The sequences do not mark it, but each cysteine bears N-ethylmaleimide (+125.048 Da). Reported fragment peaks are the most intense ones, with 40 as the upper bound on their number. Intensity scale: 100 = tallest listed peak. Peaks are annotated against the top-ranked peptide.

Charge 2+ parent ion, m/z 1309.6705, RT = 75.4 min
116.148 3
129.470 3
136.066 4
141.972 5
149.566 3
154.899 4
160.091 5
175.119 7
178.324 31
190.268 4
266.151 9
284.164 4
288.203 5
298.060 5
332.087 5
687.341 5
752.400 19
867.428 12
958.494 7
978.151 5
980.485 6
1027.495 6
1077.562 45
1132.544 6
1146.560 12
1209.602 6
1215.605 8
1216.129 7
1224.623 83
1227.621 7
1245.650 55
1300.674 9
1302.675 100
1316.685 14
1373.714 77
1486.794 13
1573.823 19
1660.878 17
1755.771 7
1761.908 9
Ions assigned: 175.12 -> y1+ +R | 288.20 -> y2+ +L | 752.40 -> y6+ | 867.43 -> y7+ +D | 1077.56 -> y9+ +PI | 1302.68 -> y12+ +GPA | 1486.79 -> y14+ +LA | 1573.82 -> y15+ +S | 1660.88 -> y16+ +S | 1761.91 -> y17+ +T | 1224.62 -> y24++ | 958.49 -> b10+ | 1132.54 -> b12+ +SS | 1245.65 -> b13+ +L | 1316.69 -> b14+ +A | 1373.71 -> b15+ +G | 980.49 -> y19-NH3++ | 1215.61 -> y24-H2O++ | 1216.13 -> y24-NH3++ | 1027.50 -> b11-H2O+ | 1227.62 -> b13-H2O+ | 1300.67 -> parent-H2O++ | 266.15 -> int(PAP) | 284.16 -> int(PSV)
First choice: VAPSVSTSQTSSLAGPAPIDTESFLR, confident
Monoisotopic mass: 2617.3235 Da; Mass error: +1.1 ppm; Share of listed intensity explained: 84%; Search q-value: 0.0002; Measured neutral mass: 2617.326 Da

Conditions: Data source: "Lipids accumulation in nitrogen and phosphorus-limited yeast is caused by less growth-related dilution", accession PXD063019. Organisms in this study: Yarrowia lipolytica and Rhodotorula toruloides. Digestion was done with trypsin. The peptide ions were fragmented by HCD.